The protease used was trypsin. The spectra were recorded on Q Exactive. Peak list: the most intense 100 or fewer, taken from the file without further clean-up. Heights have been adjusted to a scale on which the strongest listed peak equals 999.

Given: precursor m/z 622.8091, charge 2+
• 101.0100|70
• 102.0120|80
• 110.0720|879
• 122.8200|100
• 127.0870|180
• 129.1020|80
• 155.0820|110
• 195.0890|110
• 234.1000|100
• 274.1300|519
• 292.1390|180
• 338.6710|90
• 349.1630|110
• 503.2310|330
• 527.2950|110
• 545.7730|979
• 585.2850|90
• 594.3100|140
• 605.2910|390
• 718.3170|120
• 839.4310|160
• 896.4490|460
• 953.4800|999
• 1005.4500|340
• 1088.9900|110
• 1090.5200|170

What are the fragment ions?
110.0720 imm(H), 127.0870 a2, 155.0820 b2, 195.0890 int(HG), 274.1300 b3-H2O, 292.1390 b3, 349.1630 b4, 503.2310 b6, 527.2950 y5, 545.7730 y11²⁺, 585.2850 y12-H2O²⁺, 594.3100 y12²⁺, 718.3170 b8, 839.4310 y8, 896.4490 y9, 953.4800 y10, 1090.5200 y11

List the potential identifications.
GPHGGPSQPTGPR, 0.99

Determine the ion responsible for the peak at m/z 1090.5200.
The identity of the m/z 1090.5200 peak is y11: the last 11 residues (HGGPSQPTGPR), charge 1+.